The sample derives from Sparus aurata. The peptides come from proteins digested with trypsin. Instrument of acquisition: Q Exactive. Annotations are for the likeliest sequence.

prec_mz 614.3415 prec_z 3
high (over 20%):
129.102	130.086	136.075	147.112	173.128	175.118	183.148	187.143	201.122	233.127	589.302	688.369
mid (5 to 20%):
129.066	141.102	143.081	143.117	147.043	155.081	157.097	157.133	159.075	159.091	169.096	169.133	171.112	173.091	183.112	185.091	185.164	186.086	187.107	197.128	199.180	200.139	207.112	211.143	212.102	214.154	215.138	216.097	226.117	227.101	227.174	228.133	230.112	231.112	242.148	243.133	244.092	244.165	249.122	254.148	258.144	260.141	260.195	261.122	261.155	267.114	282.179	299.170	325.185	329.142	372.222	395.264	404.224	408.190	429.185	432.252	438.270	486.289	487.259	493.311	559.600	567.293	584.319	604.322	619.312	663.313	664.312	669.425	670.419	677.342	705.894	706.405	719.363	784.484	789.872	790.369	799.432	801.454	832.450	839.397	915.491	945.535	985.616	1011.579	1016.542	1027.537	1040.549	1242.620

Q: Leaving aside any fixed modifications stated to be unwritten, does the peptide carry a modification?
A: Modifications to report: none.

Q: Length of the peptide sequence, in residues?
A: Residues: 16.

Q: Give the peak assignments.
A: 175.118 -> y1; 404.224 -> y3; 589.302 -> y5; 688.369 -> y6; 801.454 -> y7; 915.491 -> y8; 1016.542 -> y9; 260.141 -> b2; 584.319 -> b5; 1040.549 -> b9; 567.293 -> b5-NH3

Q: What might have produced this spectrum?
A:
#1 KMPINIQTNLVGQTQR (confidence 99%)

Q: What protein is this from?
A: ubiquitinyl hydrolase 1 (USP9X, A0A671XWB2), residues 593 to 608.

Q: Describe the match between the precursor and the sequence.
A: theoretical_mz=614.3402; error=+2.0 ppm.

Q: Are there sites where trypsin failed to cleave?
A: 1 (after K1).